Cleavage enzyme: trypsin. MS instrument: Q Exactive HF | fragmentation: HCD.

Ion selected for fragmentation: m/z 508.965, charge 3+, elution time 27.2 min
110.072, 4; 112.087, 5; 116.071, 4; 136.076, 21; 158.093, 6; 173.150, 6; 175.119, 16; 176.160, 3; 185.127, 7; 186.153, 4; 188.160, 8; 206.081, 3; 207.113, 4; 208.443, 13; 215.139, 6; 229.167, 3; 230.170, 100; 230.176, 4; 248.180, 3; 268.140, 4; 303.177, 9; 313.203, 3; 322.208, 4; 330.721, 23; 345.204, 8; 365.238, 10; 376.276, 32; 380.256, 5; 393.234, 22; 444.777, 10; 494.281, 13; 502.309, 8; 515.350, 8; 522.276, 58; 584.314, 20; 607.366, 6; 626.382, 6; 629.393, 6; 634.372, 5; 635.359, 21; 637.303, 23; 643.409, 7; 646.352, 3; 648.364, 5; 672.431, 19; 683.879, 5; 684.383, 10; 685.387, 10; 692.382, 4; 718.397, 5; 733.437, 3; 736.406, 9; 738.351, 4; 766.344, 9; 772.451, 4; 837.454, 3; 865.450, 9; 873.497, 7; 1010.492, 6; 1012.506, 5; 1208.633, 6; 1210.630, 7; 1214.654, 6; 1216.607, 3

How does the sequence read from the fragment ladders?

The 3+ precursor ion, m/z 508.965, has neutral mass 1523.873 Da.

b ions, from the N-terminus, starting at a proton (1.007):
b1 393.234: +392.227 = Y with the terminal +229.16
b2 522.276: +129.042 = E
b3 635.359: +113.083 = L/I
b4 736.406: +101.047 = T
b5 865.450: +129.044 = E
Delta (MH+ - H2O - last b): 641.42 = a stretch of undetermined residues

Partial sequence: [TMT6plex]-YELTE[641.42]. L stands for leucine or isoleucine, which have the same mass.

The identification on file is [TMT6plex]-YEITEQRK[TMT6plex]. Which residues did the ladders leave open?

641.42 = QRK[TMT6plex] (calculated 641.418)
Whole peptide: calculated 1523.871 Da, measured 1523.873.

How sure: 0.99
Peak assignments: {"immonium R-NH3": 112.087, "immonium Y": 136.076, "cleaved tag": 230.170, "y3-NH3++": 322.208, "y3++": 330.721, "a1": 365.238, "y1": 376.276, "b1": 393.234, "a2": 494.281, "y6++": 502.309, "y2-NH3": 515.350, "b2": 522.276, "a3": 607.366, "b3": 635.359, "y3-NH3": 643.409, "b4-H2O": 718.397, "b4": 736.406, "y4-NH3": 772.451, "a5": 837.454, "b5": 865.450, "y5-NH3": 873.497}